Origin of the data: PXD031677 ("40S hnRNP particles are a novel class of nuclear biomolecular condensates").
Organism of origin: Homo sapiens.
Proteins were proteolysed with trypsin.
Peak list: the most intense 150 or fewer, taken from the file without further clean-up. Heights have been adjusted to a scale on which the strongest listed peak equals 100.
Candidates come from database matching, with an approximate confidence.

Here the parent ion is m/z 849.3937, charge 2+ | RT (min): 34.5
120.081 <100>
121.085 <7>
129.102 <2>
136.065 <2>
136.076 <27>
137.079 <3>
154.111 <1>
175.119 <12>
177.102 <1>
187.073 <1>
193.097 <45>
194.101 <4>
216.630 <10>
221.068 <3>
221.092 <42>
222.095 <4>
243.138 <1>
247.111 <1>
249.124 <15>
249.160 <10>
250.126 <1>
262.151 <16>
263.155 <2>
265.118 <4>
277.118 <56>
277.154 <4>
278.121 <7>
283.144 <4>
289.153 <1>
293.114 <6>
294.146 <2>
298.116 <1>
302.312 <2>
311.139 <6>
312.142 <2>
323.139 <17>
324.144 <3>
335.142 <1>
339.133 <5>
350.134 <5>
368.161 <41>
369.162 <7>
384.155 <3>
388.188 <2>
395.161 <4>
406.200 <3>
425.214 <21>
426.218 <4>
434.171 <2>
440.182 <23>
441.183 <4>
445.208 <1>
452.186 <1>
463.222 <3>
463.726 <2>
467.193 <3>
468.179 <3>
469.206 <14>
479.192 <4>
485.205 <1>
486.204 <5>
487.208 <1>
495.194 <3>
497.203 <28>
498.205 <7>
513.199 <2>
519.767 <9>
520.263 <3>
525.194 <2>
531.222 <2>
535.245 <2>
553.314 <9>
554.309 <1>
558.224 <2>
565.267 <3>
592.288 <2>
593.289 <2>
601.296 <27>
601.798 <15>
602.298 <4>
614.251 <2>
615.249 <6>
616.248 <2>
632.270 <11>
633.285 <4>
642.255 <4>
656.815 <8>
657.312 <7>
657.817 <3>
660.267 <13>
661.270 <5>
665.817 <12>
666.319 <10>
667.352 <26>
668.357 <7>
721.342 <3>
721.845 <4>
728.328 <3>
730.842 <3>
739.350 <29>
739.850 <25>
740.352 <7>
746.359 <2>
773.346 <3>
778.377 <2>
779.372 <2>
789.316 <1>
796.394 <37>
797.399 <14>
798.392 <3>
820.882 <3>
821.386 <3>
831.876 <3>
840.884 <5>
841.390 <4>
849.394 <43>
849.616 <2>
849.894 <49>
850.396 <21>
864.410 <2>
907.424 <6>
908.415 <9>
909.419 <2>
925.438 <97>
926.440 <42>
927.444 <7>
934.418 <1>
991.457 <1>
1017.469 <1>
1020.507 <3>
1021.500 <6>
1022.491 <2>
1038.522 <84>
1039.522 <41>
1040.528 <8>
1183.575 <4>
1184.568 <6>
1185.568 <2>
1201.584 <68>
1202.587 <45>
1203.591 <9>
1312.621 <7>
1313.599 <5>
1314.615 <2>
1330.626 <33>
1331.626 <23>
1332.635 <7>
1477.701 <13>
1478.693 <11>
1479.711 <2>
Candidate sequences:
* GYFEYIEENKYSR, 99%
Mods: none | Elemental formula: C78H108N18O25 | Monoisotopic mass: 1696.7733 Da | Cleavages seen: 12 of 12 | Protein match: Heterogeneous nuclear ribonucleoprotein U (HNRNPU, Q00839) | Location: 256-268 | Organism: Homo sapiens | Measured neutral mass: 1696.773 Da
Ions assigned:
120.081,immonium F
121.085,immonium F 13C
136.076,immonium Y
137.079,immonium Y 13C
175.119,y1
193.097,a2
194.101,a2 13C
221.092,b2
222.095,b2 13C
249.124,internal FE-CO
249.160,internal YI-CO
250.126,internal FE-CO 13C
262.151,y2
263.155,y2 13C
265.118,internal EY-CO
277.118,internal FE
277.154,internal YI
278.121,internal FE 13C
283.144,internal YF-CO
293.114,internal EY
311.139,internal YF
312.142,internal YF 13C
368.161,b3
369.162,b3 13C
388.188,internal EYI-H2O
406.200,internal EYI
425.214,y3
426.218,y3 13C
440.182,internal YFE
441.183,internal YFE 13C
463.222,y7^2
463.726,y7^2 13C
469.206,a4
479.192,b4-H2O
497.203,b4
498.205,b4 13C
519.767,y8^2
553.314,y4
592.288,y9-H2O^2
601.296,y9^2
601.798,y9^2 13C
602.298,y9^2 13C2
632.270,a5
642.255,b5-H2O
656.815,y10-H2O^2
657.312,y10-H2O^2 13C
657.817,y10-H2O^2 13C2
660.267,b5
661.270,b5 13C
665.817,y10^2
666.319,y10^2 13C
667.352,y5
668.357,y5 13C
730.842,y11-NH3^2
739.350,y11^2
739.850,y11^2 13C
740.352,y11^2 13C2
773.346,b6
778.377,y6-H2O
796.394,y6
797.399,y6 13C
820.882,y12^2
821.386,y12^2 13C
840.884,prec-NH3^2
841.390,prec-NH3^2 13C
849.394,prec^2
849.894,prec^2 13C
850.396,prec^2 13C2
907.424,y7-H2O
908.415,y7-NH3
909.419,y7-NH3 13C
925.438,y7
926.440,y7 13C
927.444,y7 13C2
1020.507,y8-H2O
1021.500,y8-NH3
1038.522,y8
1039.522,y8 13C
1040.528,y8 13C2
1183.575,y9-H2O
1184.568,y9-NH3
1185.568,y9-NH3 13C
1201.584,y9
1202.587,y9 13C
1203.591,y9 13C2
1312.621,y10-H2O
1313.599,y10-NH3
1330.626,y10
1331.626,y10 13C
1332.635,y10 13C2
1477.701,y11
1478.693,y11 13C